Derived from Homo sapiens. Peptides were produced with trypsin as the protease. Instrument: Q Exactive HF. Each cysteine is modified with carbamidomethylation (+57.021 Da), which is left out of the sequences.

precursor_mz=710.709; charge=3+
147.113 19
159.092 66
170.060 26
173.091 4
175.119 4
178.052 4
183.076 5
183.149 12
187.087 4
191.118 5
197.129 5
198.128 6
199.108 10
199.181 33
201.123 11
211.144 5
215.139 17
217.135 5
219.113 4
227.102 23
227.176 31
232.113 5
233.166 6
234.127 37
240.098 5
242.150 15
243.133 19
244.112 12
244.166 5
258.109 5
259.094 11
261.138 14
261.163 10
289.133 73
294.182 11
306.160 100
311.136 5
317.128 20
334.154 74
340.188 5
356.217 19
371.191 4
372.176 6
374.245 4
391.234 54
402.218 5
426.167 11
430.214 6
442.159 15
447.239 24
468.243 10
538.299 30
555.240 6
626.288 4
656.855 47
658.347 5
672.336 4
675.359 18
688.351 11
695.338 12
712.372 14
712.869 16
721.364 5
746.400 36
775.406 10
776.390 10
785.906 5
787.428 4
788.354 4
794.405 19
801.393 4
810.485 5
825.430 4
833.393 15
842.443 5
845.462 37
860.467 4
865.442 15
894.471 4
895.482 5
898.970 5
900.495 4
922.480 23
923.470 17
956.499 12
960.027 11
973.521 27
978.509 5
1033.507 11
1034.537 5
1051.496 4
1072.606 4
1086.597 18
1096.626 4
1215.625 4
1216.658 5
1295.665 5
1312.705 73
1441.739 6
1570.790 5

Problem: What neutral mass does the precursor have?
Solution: (m/z − 1.00728) × 3 = 2129.105 Da.

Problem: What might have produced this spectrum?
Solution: WFLLEQ(deam)PEIQVAHFPFK (confidence 0.99)

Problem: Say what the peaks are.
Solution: 147.113 is y1 | 159.092 is Imm-W | 199.108 is int Q(deam)P-28 | 199.181 is int LL-28 | 215.139 is int LE-28 | 227.102 is int Q(deam)P | 227.176 is int LL | 242.150 is int IQ | 243.133 is int LE | 259.094 is int EQ(deam) | 261.138 is y4-17^2 | 294.182 is y2 | 306.160 is a2 | 334.154 is b2 | 340.188 is int PEI | 356.217 is int LLE | 371.191 is int EIQ | 372.176 is int LEQ(deam) | 374.245 is int FLL | 391.234 is y3 | 447.239 is b3 | 468.243 is int PEIQ | 538.299 is y4 | 656.855 is y11^2 | 675.359 is y5 | 712.372 is y12-18^2 | 712.869 is y12-17^2 | 721.364 is y12^2 | 746.400 is y6 | 785.906 is y13^2 | 801.393 is b6-17 | 842.443 is y14^2 | 845.462 is y7 | 898.970 is y15^2 | 956.499 is y8-17 | 973.521 is y8 | 1086.597 is y9 | 1295.665 is y11-17 | 1312.705 is y11 | 1441.739 is y12 | 1570.790 is y13

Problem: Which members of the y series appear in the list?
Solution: y1, y2, y3, y4, y5, y6, y7, y8, y9, y11, y12, y13, y14 and y15.

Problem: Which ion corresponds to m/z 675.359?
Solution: Ion: y5. m/z: 675.359. Corresponds to the last 5 residues (HFPFK), charge 1+.

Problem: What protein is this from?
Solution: Alpha-2-antiplasmin (SERPINF2, P08697), residues 277 to 293.